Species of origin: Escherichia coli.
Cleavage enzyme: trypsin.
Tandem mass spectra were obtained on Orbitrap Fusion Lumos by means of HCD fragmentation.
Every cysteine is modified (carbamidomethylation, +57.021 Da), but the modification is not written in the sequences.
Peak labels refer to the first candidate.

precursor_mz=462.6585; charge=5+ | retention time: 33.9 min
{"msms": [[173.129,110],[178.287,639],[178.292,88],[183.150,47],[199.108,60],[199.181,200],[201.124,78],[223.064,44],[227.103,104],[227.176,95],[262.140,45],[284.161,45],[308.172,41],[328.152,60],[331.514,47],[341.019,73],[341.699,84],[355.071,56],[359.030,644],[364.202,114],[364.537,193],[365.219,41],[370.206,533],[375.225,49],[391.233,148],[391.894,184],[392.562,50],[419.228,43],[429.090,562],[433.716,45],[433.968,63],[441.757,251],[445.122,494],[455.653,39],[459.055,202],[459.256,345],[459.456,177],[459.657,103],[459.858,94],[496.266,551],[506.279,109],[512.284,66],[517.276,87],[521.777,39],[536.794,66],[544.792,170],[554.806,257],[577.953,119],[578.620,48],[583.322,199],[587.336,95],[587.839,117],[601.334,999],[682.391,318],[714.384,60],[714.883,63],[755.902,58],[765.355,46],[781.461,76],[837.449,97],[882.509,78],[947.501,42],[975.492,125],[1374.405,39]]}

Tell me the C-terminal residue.
K (lysine).

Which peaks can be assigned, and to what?
173.129 int. TV-CO | 199.108 int. PE-CO | 199.181 a(2) | 201.124 int. TV | 227.103 int. PE | 227.176 b(2) | 262.140 y(2) | 308.172 int. VAH | 328.152 int. PET | 341.699 y(6)++ | 365.219 int. PGPL | 370.206 y(10)+++ | 375.225 y(3) | 391.233 y(7)++ | 419.228 b(7)++ | 441.757 y(8)++ | 459.055 p-H2O^5 | 459.256 y(13)+++ | 496.266 b(9)++ | 506.279 y(9)++ | 512.284 y(4) | 544.792 b(10)++ | 554.806 y(10)++ | 583.322 y(5) | 601.334 b(11)++ | 682.391 y(6) | 714.384 b(13)++ | 714.883 b(13)++ M+1 | 755.902 b(14)-H2O++ | 781.461 y(7) | 837.449 b(7) | 882.509 y(8)

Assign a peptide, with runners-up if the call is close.
LIDKTEHPGPLPETVVAHLDK (99%)

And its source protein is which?
S-adenosylmethionine decarboxylase proenzyme (speD, P0A7F7), residues 91 to 111.